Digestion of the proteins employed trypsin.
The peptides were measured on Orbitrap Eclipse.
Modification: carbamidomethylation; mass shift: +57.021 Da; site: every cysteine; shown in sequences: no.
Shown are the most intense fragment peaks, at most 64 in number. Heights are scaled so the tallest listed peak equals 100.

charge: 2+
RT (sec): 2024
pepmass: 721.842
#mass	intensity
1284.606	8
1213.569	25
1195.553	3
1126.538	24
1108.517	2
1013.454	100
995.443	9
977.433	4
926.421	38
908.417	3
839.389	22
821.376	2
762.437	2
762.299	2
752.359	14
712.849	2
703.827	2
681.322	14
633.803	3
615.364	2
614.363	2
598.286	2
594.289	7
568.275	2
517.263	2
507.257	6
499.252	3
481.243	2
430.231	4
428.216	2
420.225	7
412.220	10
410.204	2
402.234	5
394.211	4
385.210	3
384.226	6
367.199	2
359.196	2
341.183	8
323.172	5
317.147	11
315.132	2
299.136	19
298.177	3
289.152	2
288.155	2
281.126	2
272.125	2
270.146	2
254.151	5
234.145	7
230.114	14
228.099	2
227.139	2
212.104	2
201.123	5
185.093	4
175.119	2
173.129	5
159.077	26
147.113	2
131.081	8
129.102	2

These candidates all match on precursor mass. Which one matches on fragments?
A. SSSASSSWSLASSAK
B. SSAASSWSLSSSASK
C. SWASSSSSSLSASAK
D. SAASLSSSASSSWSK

D. Matching the b and y ions to the spectrum gives 1 for A, 4 for B, 1 for C and 18 for D.

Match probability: 0.99
Marked peaks: 1013.45 is y10 | 926.42 is y9 | 159.08 is b2 | 1213.57 is y12 | 1126.54 is y11 | 839.39 is y8 | 299.14 is b4-H2O | 681.32 is y6 | 230.11 is b3 | 752.36 is y7 | 317.15 is b4 | 412.22 is b5-H2O | 995.44 is y10-H2O | 131.08 is a2 | 1284.61 is y13 | 420.23 is y3 | 594.29 is y5 | 234.15 is y2 | 507.26 is y4 | 201.12 is int SL | 402.23 is a5 | 173.13 is int SL-CO | 430.23 is b5 | 908.42 is y9-H2O | 633.80 is y13-H2O^2 | 499.25 is b6-H2O | 1195.55 is y12-H2O | 129.10 is y1-H2O | 147.11 is y1 | 289.15 is a4 | 212.10 is b3-H2O | 270.15 is int SLS-H2O | 598.29 is y12-H2O^2 | 288.16 is int SLS | 359.20 is int ASLS | 821.38 is y8-H2O | 517.26 is b6